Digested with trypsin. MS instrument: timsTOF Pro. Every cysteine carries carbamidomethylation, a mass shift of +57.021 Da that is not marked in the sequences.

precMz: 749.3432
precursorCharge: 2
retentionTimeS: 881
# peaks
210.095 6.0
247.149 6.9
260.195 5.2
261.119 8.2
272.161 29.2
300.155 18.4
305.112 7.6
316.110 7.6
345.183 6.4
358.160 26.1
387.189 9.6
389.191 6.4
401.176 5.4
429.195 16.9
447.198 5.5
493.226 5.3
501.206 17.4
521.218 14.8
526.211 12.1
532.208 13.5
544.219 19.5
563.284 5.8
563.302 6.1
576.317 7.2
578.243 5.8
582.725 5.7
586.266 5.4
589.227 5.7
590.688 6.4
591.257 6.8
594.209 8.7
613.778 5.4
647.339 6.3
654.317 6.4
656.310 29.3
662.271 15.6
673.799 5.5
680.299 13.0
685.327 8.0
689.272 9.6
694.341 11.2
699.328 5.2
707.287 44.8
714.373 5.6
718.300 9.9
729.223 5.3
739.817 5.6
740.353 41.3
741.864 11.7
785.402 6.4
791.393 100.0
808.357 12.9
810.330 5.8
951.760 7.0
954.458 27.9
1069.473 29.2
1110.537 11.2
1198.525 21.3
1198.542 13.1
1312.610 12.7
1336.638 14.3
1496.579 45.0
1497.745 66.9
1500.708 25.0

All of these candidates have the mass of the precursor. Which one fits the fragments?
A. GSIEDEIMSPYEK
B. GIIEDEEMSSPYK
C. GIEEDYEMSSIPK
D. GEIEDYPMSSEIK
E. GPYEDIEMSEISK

Candidate D.

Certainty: 99%
Explained peaks: [(260.195, "y2"), (272.161, "a3"), (300.155, "b3"), (358.160, "internal IED"), (387.189, "y7-H2O 2+"), (429.195, "b4"), (521.218, "internal IEDY"), (526.211, "b5-H2O"), (532.208, "internal PMSSE"), (544.219, "b5"), (563.302, "y5"), (591.257, "y10-NH3 2+"), (656.310, "y11 2+"), (689.272, "b6-H2O"), (694.341, "y6"), (707.287, "b6"), (791.393, "y7"), (954.458, "y8"), (1069.473, "y9"), (1198.525, "y10")]